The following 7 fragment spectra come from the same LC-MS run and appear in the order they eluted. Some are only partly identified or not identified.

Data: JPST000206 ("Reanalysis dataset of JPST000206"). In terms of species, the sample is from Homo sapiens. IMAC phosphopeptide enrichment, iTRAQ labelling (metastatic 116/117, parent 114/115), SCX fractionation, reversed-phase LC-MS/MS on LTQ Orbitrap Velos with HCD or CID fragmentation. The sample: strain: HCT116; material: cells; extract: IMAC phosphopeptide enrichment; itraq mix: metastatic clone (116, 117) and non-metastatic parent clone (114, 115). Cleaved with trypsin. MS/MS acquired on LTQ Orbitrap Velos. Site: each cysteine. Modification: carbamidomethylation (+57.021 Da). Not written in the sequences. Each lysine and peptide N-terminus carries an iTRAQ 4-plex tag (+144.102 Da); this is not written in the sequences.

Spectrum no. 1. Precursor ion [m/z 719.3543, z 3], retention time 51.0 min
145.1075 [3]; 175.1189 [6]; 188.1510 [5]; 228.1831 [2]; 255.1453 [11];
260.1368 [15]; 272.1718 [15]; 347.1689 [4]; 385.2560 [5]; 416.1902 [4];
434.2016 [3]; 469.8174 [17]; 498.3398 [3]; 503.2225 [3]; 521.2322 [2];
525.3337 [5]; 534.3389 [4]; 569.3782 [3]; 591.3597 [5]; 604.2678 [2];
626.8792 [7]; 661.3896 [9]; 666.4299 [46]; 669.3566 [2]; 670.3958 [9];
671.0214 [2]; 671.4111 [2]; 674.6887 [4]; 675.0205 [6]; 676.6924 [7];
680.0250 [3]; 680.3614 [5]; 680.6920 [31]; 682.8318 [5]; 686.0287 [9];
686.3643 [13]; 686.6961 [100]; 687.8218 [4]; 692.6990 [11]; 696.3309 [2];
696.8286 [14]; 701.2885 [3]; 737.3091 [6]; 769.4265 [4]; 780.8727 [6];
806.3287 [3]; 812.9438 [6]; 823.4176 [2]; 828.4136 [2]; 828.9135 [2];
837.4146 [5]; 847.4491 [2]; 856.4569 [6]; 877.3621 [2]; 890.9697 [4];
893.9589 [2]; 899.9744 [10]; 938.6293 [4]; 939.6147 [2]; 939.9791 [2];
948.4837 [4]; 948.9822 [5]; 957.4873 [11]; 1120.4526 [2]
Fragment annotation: 175.1189 is y1 +R | 272.1718 is y2 +P | 385.2560 is y3 +I | 498.3398 is y4 +L | 569.3782 is y5 +A | 666.4299 is y6 +P | 938.6293 is y7 +K | 469.8174 is y7(2+) | 534.3389 is y8(2+) +E | 591.3597 is y9(2+) +N | 626.8792 is y10(2+) +A | 260.1368 is b1 +D | 347.1689 is b2 +S | 434.2016 is b3 +S | 521.2322 is b4 +S | 737.3091 is b6 +TD | 255.1453 is y2-17 | 525.3337 is y8-18(2+) | 661.3896 is y11-98(2+) | 769.4265 is y13-98(2+) | 812.9438 is y14-98(2+) | 856.4569 is y15-98(2+) | 899.9744 is y16-98(2+) | 416.1902 is b3-18 | 503.2225 is b4-18 | 604.2678 is b5-18 | 806.3287 is b7-98 | 877.3621 is b8-98 | 1120.4526 is b10-98 | 696.8286 is b11-98(2+) | 780.8727 is b13-98(2+) | 837.4146 is b14-98(2+) | 893.9589 is b15-98(2+) | 686.6961 is precursor-98(3+) | 145.1075 is tag ion
Call: DSSSTDS[+79.9663]ANEKPALIPR
P(correct): 90%
Other contenders: DSSST[+79.9663]DSANEKPALIPR, probability 10%
Same sequence; the site is what is uncertain.

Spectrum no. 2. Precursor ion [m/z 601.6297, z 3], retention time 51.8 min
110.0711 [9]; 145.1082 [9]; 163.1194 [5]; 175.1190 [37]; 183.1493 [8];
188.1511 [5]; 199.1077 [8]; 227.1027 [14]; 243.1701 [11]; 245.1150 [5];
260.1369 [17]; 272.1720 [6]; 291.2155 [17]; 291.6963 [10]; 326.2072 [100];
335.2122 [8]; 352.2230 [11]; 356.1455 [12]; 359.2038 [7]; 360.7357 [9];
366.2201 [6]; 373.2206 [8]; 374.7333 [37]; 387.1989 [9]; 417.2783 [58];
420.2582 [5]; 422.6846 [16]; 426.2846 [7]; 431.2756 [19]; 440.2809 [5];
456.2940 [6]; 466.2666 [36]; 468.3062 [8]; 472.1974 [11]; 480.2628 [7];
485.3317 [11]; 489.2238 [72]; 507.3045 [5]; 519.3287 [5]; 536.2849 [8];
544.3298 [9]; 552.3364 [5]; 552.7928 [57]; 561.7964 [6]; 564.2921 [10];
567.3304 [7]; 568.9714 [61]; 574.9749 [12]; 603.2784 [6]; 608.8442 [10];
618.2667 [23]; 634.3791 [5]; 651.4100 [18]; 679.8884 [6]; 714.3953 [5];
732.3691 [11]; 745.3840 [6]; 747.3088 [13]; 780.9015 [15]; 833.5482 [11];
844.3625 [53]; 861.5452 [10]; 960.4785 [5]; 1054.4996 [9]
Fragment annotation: 175.1190 is y1 +R | 489.2238 is y4 +PGC | 245.1150 is y4(2+) | 618.2667 is y5 +E | 747.3088 is y6 +E | 844.3625 is y7 +P | 422.6846 is y7(2+) | 1054.4996 is y9 +PL | 485.3317 is b3 +ALR | 243.1701 is b3(2+) | 291.6963 is b4(2+) +P | 480.2628 is b7(2+) +S[+79.9663]PL | 472.1974 is y4-17 | 745.3840 is y13-98(2+) | 468.3062 is b3-17 | 651.4100 is b5-98 | 326.2072 is b5-98(2+) | 374.7333 is b6-98(2+) | 861.5452 is b7-98 | 431.2756 is b7-98(2+) | 608.8442 is b10-98(2+) | 188.1511 is a1 | 568.9714 is precursor-98(3+) | 199.1077 is int(PE-28) | 227.1027 is int(PE) | 356.1455 is int(PEE) | 145.1082 is tag ion
Call: ALRPS[+79.9663]PLPEEPGCR
P(correct): 99%

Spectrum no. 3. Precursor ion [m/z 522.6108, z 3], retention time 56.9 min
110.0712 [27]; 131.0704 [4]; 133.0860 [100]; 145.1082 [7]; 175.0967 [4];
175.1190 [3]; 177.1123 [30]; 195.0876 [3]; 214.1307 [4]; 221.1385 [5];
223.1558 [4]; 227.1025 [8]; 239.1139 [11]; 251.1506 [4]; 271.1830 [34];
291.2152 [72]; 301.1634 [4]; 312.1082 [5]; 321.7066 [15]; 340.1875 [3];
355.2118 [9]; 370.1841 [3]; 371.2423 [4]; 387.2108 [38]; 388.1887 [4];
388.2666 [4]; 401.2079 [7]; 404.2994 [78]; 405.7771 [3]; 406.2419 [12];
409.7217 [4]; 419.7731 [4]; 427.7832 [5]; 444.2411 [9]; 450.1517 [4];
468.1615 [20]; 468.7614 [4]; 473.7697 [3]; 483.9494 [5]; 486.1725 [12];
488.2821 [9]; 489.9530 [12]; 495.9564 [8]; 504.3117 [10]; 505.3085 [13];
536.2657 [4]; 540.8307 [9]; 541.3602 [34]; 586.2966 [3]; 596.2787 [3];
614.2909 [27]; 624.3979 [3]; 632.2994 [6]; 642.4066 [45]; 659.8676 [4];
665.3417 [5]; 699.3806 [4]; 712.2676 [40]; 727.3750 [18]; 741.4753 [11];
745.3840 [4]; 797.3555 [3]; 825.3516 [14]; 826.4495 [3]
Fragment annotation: 291.2152 is y1 +K | 404.2994 is y2 +L | 541.3602 is y3 +H | 271.1830 is y3(2+) | 642.4066 is y4 +T | 321.7066 is y4(2+) | 741.4753 is y5 +V | 371.2423 is y5(2+) | 427.7832 is y6(2+) +L | 540.8307 is y8(2+) +PE | 312.1082 is b1 +S[+79.9663] | 486.1725 is b3 +SS | 712.2676 is b5 +PE | 825.3516 is b6 +L | 624.3979 is y4-18 | 301.1634 is b2-98 | 468.1615 is b3-18 | 614.2909 is b5-98 | 727.3750 is b6-98 | 826.4495 is b7-98 | 797.3555 is a6 | 489.9530 is precursor-98(3+) | 223.1558 is int(HL-28) | 227.1025 is int(PE) | 239.1139 is int(TH) | 251.1506 is int(HL) | 340.1875 is int(PEL) | 110.0712 is Imm-H | 145.1082 is tag ion
Call: S[+79.9663]SSPELVTHLK
P(correct): 90%
Other contenders: SS[+79.9663]SPELVTHLK, probability 5%
Same sequence; the site is what is uncertain.

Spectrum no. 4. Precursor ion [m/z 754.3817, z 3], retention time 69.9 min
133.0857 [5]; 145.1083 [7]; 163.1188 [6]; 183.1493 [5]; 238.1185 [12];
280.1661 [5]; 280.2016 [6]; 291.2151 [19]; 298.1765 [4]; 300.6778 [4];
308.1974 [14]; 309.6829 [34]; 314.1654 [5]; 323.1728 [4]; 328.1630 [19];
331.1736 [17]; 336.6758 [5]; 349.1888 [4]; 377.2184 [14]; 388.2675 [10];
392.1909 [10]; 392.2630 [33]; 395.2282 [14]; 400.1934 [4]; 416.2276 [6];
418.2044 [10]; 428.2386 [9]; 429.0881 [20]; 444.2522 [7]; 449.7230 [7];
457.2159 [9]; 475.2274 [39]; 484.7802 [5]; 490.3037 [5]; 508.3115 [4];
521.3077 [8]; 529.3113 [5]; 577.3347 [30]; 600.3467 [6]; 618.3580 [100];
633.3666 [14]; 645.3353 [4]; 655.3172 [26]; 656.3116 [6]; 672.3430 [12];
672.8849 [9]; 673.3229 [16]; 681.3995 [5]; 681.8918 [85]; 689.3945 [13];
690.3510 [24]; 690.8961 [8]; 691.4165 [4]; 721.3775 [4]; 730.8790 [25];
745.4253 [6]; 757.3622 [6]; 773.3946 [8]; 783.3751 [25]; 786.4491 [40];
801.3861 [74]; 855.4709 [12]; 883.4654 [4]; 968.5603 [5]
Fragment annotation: 291.2151 is y1 +K | 392.2630 is y2 +T | 521.3077 is y3 +E | 618.3580 is y4 +P | 309.6829 is y4(2+) | 689.3945 is y5 +A | 786.4491 is y6 +P | 730.8790 is y12(2+) | 331.1736 is b2 +AD | 418.2044 is b3 +S | 475.2274 is b4 +G | 673.3229 is b6 +PT | 801.3861 is b7 +Q | 600.3467 is y4-18 | 300.6778 is y4-18(2+) | 855.4709 is y7-98 | 428.2386 is y7-98(2+) | 968.5603 is y8-98 | 484.7802 is y8-98(2+) | 633.3666 is y11-98(2+) | 681.8918 is y12-98(2+) | 400.1934 is b3-18 | 457.2159 is b4-18 | 655.3172 is b6-18 | 783.3751 is b7-18 | 645.3353 is a6 | 773.3946 is a7 | 280.1661 is int(PLS-18) | 298.1765 is int(PLS) | 308.1974 is int(PPL) | 323.1728 is int(QPP) | 395.2282 is int(PPLS) | 508.3115 is int(PPLSL) | 145.1083 is tag ion | 656.3116 is b6-18 M+1
Call: ADSGPTQPPLSLS[+79.9663]PAPETK
P(correct): 99%

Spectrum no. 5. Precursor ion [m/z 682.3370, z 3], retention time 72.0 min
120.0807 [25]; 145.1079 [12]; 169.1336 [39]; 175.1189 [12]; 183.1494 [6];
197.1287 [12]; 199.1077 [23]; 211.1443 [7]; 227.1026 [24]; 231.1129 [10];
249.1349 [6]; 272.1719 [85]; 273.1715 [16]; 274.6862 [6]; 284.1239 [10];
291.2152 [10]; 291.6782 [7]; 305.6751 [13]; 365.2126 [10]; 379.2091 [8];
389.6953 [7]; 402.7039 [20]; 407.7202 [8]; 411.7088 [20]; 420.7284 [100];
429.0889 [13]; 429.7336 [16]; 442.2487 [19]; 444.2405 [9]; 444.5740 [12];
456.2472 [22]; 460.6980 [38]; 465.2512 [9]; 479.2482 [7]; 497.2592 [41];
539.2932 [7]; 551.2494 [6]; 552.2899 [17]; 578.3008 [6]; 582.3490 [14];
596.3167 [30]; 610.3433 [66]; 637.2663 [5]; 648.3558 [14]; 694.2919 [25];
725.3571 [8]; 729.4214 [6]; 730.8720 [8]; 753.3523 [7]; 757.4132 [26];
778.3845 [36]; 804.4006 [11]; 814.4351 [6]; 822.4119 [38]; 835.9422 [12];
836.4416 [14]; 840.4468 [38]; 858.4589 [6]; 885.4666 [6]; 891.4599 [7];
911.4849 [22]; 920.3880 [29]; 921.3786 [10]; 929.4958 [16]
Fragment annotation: 175.1189 is y1 +R | 272.1719 is y2 +P | 637.2663 is y5 +PTS[+79.9663] | 694.2919 is y6 +G | 920.3880 is y8 +PE | 460.6980 is y8(2+) | 497.2592 is b3 +HSQ | 249.1349 is b3(2+) | 610.3433 is b4 +L | 305.6751 is b4(2+) | 757.4132 is b5 +F | 379.2091 is b5(2+) | 858.4589 is b6 +T | 429.7336 is b6(2+) | 929.4958 is b7 +A | 465.2512 is b7(2+) | 539.2932 is y5-98 | 596.3167 is y6-98 | 725.3571 is y7-98 | 822.4119 is y8-98 | 411.7088 is y8-98(2+) | 479.2482 is b3-18 | 840.4468 is b6-18 | 420.7284 is b6-18(2+) | 911.4849 is b7-18 | 456.2472 is b7-18(2+) | 582.3490 is a4 | 729.4214 is a5 | 169.1336 is int(PV-28) | 197.1287 is int(PV) | 199.1077 is int(PT) | 227.1026 is int(PE) | 284.1239 is int(PEG) | 365.2126 is int(APVP) | 120.0807 is Imm-F | 145.1079 is tag ion | 273.1715 is y2 M+1 | 921.3786 is y8 M+1
Call: HSQLFTAPVPEGPTS[+79.9663]PR
P(correct): 95%

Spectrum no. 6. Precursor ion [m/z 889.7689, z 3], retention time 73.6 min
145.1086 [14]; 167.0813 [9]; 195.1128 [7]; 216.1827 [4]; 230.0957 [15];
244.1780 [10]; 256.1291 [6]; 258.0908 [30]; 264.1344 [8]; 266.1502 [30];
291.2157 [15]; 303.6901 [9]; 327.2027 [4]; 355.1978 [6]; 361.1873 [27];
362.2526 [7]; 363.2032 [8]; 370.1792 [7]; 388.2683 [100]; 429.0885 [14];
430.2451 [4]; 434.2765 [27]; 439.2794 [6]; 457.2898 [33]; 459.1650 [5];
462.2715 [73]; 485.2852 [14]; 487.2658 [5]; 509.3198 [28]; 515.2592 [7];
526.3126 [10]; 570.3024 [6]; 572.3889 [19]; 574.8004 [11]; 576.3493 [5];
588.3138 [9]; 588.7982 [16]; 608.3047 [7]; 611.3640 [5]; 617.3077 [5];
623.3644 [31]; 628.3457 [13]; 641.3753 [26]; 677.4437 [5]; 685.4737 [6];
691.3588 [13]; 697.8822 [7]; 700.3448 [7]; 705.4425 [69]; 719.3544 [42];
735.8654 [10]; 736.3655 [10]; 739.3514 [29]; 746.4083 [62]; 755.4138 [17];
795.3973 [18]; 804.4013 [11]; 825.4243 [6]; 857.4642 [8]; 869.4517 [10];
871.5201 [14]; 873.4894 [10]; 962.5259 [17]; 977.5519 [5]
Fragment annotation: 291.2157 is y1 +K | 388.2683 is y2 +P | 739.3514 is y5 +PSS[+79.9663] | 370.1792 is y5(2+) | 244.1780 is b1 +V | 509.3198 is b4 +PPA | 705.4425 is b6 +PV | 962.5259 is b8 +PC | 457.2898 is y3-98 | 641.3753 is y5-98 | 804.4013 is y15-98(2+) | 216.1827 is a1 | 677.4437 is a6 | 266.1502 is int(PPA) | 355.1978 is int(AVPS) | 363.2032 is int(PPAP) | 462.2715 is int(PPAPV) | 145.1086 is tag ion
Call: VPPAPVPCPPPSPGPS[+79.9663]AVPSS[+79.9663]PK
P(correct): 45%
Other contenders: VPPAPVPCPPPS[+79.9663]PGPSAVPSS[+79.9663]PK, probability 45%
Same sequence; the site is what is uncertain.

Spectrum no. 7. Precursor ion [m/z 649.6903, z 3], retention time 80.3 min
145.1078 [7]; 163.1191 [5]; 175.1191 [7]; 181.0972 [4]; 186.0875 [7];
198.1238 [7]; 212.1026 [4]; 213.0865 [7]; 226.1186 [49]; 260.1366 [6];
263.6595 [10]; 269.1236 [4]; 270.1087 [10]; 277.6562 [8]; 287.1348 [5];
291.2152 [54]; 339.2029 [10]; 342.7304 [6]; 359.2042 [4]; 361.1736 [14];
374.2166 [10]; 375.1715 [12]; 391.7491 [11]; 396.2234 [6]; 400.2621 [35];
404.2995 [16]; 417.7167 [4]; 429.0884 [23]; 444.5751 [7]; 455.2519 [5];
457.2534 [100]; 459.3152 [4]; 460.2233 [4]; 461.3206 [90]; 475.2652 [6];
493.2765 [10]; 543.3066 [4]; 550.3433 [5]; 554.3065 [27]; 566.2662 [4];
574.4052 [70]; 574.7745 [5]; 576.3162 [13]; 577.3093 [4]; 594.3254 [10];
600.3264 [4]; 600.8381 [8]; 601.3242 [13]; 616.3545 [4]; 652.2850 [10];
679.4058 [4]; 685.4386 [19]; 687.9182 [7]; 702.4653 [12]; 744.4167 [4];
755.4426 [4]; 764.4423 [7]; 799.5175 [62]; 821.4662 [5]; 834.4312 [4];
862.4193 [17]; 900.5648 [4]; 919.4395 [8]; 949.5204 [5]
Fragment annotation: 291.2152 is y1 +K | 404.2995 is y2 +L | 461.3206 is y3 +G | 574.4052 is y4 +L | 702.4653 is y5 +Q | 799.5175 is y6 +P | 400.2621 is y6(2+) | 900.5648 is y7 +T | 374.2166 is b2 +TQ | 652.2850 is b4 +T[+79.9663]P | 862.4193 is b6 +PL | 919.4395 is b7 +G | 685.4386 is y5-17 | 391.7491 is y6-17(2+) | 687.9182 is y12-18(2+) | 457.2534 is b3-98 | 554.3065 is b4-98 | 764.4423 is b6-98 | 821.4662 is b7-98 | 949.5204 is b8-98 | 834.4312 is a6 | 186.0875 is int(GQ) | 198.1238 is int(PQ-28) | 226.1186 is int(PQ) | 269.1236 is int(GQT-18) | 287.1348 is int(GQT) | 339.2029 is int(PQL) | 396.2234 is int(PLGQ) | 493.2765 is int(PPLGQ) | 594.3254 is int(PPLGQT) | 145.1078 is tag ion
Call: TQT[+79.9663]PPLGQTPQLGLK
P(correct): 99%